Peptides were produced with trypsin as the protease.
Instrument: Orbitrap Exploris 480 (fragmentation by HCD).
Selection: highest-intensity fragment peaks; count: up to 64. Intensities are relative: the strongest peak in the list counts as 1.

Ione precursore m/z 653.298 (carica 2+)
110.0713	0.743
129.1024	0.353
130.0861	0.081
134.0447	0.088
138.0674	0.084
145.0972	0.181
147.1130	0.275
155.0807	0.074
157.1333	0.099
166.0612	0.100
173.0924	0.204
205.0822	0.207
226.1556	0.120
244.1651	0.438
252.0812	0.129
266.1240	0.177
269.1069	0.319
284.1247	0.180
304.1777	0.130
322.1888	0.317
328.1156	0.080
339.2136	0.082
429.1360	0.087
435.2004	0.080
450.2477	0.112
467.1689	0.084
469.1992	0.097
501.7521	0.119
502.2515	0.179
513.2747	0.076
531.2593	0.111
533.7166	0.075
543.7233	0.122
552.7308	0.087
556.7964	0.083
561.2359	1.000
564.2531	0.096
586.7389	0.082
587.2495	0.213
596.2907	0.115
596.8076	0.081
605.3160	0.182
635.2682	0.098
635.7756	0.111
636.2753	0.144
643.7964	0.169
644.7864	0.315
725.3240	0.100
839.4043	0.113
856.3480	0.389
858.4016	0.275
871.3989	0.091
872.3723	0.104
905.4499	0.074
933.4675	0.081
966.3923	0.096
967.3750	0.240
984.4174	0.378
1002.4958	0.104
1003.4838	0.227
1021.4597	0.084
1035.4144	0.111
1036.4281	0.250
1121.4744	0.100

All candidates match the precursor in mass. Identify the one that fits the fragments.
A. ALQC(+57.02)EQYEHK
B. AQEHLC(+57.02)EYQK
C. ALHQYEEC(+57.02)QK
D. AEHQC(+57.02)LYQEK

C (ALHQYEEC(+57.02)QK).

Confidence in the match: 99%
Assignments:
110.0713 → H immonium
129.1024 → y1-H2O
130.0861 → y1-NH3
147.1130 → y1
157.1333 → a2
266.1240 → internal-HQ
304.1777 → b3-H2O
322.1888 → b3
435.2004 → y3
450.2477 → b4
552.7308 → y8-NH3^2
561.2359 → y8^2
564.2531 → y4
596.2907 → b5-NH3
644.7864 → parent-NH3^2
725.3240 → b6-NH3
856.3480 → y6
871.3989 → b7
966.3923 → y7-H2O
967.3750 → y7-NH3
984.4174 → y7
1121.4744 → y8